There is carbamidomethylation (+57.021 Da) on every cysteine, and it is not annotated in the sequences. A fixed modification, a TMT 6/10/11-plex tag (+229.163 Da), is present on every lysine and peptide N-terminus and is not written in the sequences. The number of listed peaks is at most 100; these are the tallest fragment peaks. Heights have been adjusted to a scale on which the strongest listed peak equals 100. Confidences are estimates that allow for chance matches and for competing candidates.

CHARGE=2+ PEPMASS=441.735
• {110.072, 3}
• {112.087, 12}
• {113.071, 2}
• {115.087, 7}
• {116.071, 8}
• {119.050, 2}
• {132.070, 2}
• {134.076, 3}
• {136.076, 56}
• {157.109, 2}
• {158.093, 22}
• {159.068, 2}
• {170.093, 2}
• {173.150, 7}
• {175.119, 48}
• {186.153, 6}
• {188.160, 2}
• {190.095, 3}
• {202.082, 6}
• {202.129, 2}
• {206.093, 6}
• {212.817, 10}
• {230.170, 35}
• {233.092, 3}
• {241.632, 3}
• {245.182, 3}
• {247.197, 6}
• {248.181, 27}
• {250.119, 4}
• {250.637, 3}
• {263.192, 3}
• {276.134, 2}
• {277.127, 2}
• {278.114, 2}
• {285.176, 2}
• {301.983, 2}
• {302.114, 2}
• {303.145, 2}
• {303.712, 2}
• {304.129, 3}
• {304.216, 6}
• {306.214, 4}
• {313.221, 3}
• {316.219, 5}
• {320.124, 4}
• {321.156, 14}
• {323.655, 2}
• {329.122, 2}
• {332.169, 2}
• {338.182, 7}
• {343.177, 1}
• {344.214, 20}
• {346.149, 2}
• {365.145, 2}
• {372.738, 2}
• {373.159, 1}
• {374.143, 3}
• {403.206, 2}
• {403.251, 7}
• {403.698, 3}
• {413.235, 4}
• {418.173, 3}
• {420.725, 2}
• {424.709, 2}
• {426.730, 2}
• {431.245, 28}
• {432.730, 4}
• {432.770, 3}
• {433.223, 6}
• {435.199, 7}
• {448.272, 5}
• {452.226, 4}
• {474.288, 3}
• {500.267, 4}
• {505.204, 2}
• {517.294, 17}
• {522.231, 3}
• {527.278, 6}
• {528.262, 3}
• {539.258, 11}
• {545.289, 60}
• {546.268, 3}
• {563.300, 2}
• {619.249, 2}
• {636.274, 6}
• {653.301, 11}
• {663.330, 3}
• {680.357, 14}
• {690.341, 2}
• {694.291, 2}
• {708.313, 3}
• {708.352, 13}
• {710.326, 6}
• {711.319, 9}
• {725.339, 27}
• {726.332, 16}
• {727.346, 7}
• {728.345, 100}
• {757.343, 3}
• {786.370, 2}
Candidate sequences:
1. GGSGGYR (tentative)
Measured neutral mass: 881.455 Da
Ion assignments: {"immonium R-NH3": 112.087, "immonium Y": 136.076, "y1-H2O+": 157.109, "y1-NH3+": 158.093, "y1+": 175.119, "internal GSG": 202.082, "cleaved tag": 230.170, "internal GGY": 278.114, "a2+": 316.219, "y2-NH3+": 321.156, "y2+": 338.182, "b2+": 344.214, "internal SGGY": 365.145, "a3+": 403.251, "b3-H2O+": 413.235, "b3+": 431.245, "parent-H2O++": 432.730, "parent-NH3++": 433.223, "y4-NH3+": 435.199, "y4+": 452.226, "a5+": 517.294, "y5-NH3+": 522.231, "b5-H2O+": 527.278, "y5+": 539.258, "b5+": 545.289, "a6+": 680.357, "b6-H2O+": 690.341, "b6+": 708.352}

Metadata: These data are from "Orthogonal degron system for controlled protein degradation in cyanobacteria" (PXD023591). The biological material was derived from Synechococcus elongatus PCC 7942 = FACHB-805. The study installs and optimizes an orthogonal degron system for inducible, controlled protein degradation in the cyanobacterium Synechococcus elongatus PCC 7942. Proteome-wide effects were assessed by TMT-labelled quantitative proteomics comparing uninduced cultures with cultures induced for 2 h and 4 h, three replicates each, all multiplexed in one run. For digestion, trypsin was used.